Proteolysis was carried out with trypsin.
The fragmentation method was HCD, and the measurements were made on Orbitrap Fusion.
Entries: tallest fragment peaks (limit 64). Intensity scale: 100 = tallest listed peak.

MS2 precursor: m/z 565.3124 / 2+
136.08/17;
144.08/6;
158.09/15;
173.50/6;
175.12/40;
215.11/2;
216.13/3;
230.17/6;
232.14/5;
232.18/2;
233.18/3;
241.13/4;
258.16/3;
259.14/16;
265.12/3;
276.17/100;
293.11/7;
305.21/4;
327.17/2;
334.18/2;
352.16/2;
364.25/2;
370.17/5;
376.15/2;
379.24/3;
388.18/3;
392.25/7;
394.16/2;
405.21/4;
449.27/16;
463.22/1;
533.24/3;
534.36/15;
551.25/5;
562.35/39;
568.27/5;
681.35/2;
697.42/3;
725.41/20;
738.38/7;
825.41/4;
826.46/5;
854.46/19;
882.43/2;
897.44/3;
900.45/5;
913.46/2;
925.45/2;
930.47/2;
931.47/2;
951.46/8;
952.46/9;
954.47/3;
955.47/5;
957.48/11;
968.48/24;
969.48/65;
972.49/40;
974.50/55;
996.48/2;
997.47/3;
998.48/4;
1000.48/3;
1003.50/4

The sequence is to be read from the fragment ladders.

In neutral form, the 2+ precursor at m/z 565.3124 has a mass of 1128.610 Da.

y series, reading in from the C-terminus, initial value water plus a proton (19.018):
y1 175.12: +156.10 = R
y2 276.17: +101.05 = T
y3 405.21: +129.04 = E
y4 568.27: +163.06 = Y
y5 681.35: +113.08 = L/I
y6 738.38: +57.03 = G
How far from the last y ion to MH+? 391.24 = S with the terminal +304.21

b ions read from the N-terminal end; the starting point is a proton (1.007):
b1 392.25: +391.24 = S with the terminal +304.21
b2 449.27: +57.02 = G
b3 562.35: +113.08 = L/I
b4 725.41: +163.06 = Y
b5 854.46: +129.05 = E
End of the b ladder to MH+ - H2O: 257.15 = a gap that may be R + T (this step gives no order)

For the matched peptide, (tmtpro)-SGIYETR, the calculated mass is 1128.610 Da. The steps do not tell L from I, so the letters chosen there are not shown by the ladders.

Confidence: 99%
Explained peaks: imm Y = 136.08; y1-NH3 = 158.09; y1 = 175.12; y2-H2O = 258.16; y2-NH3 = 259.14; int(YE-CO) = 265.12; y2 = 276.17; int(YE) = 293.11; tag ion = 305.21; int(GIY) = 334.18; a1 = 364.25; int(YET-H2O) = 376.15; y3-NH3 = 388.18; b1 = 392.25; int(YET) = 394.16; y3 = 405.21; b2 = 449.27; int(GIYE) = 463.22; a3 = 534.36; y4-NH3 = 551.25; b3 = 562.35; y4 = 568.27; y5 = 681.35; a4 = 697.42; b4 = 725.41; y6 = 738.38; a5 = 826.46; b5 = 854.46